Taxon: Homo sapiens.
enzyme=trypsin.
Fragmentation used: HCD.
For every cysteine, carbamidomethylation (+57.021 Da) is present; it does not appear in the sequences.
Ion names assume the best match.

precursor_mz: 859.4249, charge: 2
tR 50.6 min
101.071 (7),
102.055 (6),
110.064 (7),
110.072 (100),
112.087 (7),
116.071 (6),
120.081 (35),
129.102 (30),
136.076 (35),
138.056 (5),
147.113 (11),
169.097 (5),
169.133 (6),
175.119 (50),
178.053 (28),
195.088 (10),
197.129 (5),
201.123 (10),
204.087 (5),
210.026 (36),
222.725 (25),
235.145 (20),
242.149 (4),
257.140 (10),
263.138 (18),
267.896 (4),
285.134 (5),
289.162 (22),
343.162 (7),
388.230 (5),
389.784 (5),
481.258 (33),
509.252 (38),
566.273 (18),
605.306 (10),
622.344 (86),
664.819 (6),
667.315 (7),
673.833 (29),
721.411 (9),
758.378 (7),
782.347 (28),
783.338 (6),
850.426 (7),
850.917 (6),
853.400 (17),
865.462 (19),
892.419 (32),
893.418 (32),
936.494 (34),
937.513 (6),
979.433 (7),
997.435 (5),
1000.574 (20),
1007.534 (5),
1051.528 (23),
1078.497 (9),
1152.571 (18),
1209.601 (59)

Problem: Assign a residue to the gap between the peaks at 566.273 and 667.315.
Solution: For a gap of 101.042, the match is threonine (T), with residue mass 101.048.

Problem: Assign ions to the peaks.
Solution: 175.119 is y1 +R | 289.162 is y2 +N | 388.230 is y3 +V | 622.344 is y5 +PH | 721.411 is y6 +V | 865.462 is y8 +GS | 936.494 is y9 +A | 1051.528 is y10 +D | 1152.571 is y11 +T | 1209.601 is y12 +G | 605.306 is y12 2+ | 673.833 is y13 2+ +H | 509.252 is b4 | 566.273 is b5 +G | 667.315 is b6 +T | 782.347 is b7 +D | 997.435 is b10 +AGS | 664.819 is y13-H2O 2+ | 979.433 is b10-H2O | 1078.497 is b11-H2O | 197.129 is a2 | 481.258 is a4 | 850.426 is precursor-H2O 2+ | 850.917 is precursor-NH3 2+ | 195.088 is internal HG | 257.140 is internal FH-CO | 285.134 is internal FH | 101.071 is Imm-Q | 110.072 is Imm-H | 112.087 is Imm-R-NH3 | 120.081 is Imm-F

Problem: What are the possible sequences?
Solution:
* (pyro)-QLFHGTDAGSVPHVNR, firm

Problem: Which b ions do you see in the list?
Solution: b4, b5, b6, b7 and b10.

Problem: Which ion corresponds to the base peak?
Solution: The peak at m/z 110.072 is assigned to Imm-H, which represents the immonium ion of histidine.

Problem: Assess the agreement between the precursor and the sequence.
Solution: We calculate m/z 859.4239, so the error is +1.2 ppm.